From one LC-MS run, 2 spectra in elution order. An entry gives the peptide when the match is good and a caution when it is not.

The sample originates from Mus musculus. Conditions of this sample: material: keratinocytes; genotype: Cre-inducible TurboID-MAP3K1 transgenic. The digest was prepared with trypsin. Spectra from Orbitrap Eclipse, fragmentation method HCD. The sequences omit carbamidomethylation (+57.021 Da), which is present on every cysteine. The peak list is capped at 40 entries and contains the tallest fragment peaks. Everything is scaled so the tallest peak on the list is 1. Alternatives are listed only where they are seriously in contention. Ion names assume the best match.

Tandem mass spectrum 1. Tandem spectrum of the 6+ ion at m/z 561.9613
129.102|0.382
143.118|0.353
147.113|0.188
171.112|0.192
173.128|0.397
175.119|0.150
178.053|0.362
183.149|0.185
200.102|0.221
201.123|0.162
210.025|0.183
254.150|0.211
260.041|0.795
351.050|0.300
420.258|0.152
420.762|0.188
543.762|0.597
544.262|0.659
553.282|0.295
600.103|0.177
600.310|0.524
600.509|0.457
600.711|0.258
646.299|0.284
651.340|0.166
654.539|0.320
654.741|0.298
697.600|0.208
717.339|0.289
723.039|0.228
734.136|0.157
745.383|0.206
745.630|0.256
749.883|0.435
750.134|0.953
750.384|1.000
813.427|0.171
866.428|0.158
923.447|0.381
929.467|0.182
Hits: no reliable match

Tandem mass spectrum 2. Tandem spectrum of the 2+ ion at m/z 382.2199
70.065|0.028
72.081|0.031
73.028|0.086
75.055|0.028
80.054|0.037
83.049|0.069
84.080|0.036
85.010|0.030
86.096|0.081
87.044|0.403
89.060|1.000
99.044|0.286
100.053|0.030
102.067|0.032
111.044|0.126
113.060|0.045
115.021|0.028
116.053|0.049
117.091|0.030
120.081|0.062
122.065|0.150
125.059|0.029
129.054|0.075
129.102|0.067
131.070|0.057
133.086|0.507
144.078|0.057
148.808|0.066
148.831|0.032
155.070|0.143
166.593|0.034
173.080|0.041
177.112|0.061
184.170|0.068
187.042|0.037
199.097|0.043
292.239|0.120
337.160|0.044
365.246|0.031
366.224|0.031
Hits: no peptide assigned